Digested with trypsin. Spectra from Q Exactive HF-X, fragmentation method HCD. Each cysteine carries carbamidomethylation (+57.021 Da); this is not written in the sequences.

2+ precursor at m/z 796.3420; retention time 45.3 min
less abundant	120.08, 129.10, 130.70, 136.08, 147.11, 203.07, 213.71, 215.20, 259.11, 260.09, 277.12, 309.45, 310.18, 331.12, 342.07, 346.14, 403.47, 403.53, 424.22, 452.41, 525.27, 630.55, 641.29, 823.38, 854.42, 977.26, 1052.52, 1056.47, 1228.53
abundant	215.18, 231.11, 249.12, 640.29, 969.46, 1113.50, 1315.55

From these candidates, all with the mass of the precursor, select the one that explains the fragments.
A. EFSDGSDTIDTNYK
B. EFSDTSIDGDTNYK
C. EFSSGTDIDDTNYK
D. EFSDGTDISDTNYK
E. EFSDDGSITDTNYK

A - EFSDGSDTIDTNYK.

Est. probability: 99%
Fragment assignments:
y1+	147.11
y2+	310.18
y3+	424.22
y4+	525.27
y5+	640.29
y7+	854.42
y8+	969.46
y9+	1056.47
y10+	1113.50
y11+	1228.53
y12+	1315.55
b2+	277.12
y1-H2O+	129.10
b2-H2O+	259.11
b3-H2O+	346.14
a2+	249.12
internal SD	203.07
internal SDG	260.09
F immonium	120.08
Y immonium	136.08